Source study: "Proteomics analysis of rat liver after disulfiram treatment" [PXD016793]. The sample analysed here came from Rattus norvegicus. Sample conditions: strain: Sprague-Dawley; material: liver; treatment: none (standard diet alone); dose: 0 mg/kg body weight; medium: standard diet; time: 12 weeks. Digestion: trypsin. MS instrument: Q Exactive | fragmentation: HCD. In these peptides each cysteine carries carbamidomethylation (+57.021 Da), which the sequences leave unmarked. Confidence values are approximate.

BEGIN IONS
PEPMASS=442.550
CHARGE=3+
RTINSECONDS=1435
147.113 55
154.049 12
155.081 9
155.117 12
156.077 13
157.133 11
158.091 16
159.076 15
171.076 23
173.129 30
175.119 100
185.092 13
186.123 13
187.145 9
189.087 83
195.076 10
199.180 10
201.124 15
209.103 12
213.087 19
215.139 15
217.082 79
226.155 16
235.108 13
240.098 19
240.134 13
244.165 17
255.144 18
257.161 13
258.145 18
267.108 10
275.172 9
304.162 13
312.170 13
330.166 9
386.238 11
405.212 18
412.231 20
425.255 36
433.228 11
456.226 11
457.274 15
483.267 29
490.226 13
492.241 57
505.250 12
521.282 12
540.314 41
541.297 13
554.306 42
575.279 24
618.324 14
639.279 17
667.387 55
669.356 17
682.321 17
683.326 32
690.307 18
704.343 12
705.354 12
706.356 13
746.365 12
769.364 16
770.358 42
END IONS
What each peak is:
- y1, 175.119
- y2, 304.162
- y3, 405.212
- y4, 492.241
- y5, 639.279
- b2, 186.123
- b4, 386.238
- b5, 457.274
- y1-17, 158.091
- y5-64, 575.279
- b6-18, 540.314
- b6-17, 541.297
- b7-18, 669.356
- int GTV-18, 240.134
- int GTV, 258.145
Candidate: KGTVATEM[Oxidation]STER
Probability correct: 0.99
Runners-up: none
PTMs: oxidation on M8; Monoisotopic mass: 1324.6293 Da; Bonds covered: 8 of 11; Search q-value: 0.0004; Protein match: Apolipoprotein B-100 (Apob, Q7TMA5); Residues: 183-194; Protein's organism: Rattus norvegicus; Measured neutral mass: 1324.628 Da; Order not fixed by the main ion series: K1-G2, T3-V4, T6-E7